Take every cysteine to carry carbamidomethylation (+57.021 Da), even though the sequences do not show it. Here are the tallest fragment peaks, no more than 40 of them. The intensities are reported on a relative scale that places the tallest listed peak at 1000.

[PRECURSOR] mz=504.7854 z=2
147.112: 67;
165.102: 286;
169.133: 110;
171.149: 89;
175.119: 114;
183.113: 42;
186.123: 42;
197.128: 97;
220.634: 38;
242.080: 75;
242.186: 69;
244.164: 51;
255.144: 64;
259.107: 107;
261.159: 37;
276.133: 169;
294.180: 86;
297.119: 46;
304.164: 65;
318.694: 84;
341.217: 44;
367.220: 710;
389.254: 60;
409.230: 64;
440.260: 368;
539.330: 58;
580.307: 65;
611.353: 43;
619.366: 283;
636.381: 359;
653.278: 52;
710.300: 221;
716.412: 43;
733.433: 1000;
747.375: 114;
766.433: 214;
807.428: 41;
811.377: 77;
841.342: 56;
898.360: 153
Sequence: FQPPVPAPR
Assignment confidence: 0.99
Precursor mass error: +1.0 ppm; Organism: Homo sapiens; Measured neutral mass: 1007.556 Da; Order not shown by the fragments: F1-Q2, P6-P8
Ions assigned: [(175.12, "y1+"), (440.26, "y4+"), (220.63, "y4++"), (539.33, "y5+"), (636.38, "y6+"), (318.69, "y6++"), (733.43, "y7+"), (367.22, "y7++"), (276.13, "b2+"), (255.14, "y2-NH3+"), (716.41, "y7-NH3+"), (259.11, "b2-NH3+"), (169.13, "int. PV-CO"), (197.13, "int. PV"), (294.18, "int. PPV")]

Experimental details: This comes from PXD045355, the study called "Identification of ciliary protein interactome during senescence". The origin of the sample is Homo sapiens. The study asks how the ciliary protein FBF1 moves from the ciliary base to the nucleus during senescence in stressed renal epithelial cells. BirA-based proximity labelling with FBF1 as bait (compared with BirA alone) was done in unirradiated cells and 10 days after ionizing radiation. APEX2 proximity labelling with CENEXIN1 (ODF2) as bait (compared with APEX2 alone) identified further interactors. Sample details: strain: RPTEC/TERT1; material: renal proximal tubular epithelial cells; genotype: APEX2 only; extract: streptavidin enrichment of biotinylated proteins. The peptides come from proteins digested with trypsin. The mass spectrometer used for acquisition was Q Exactive.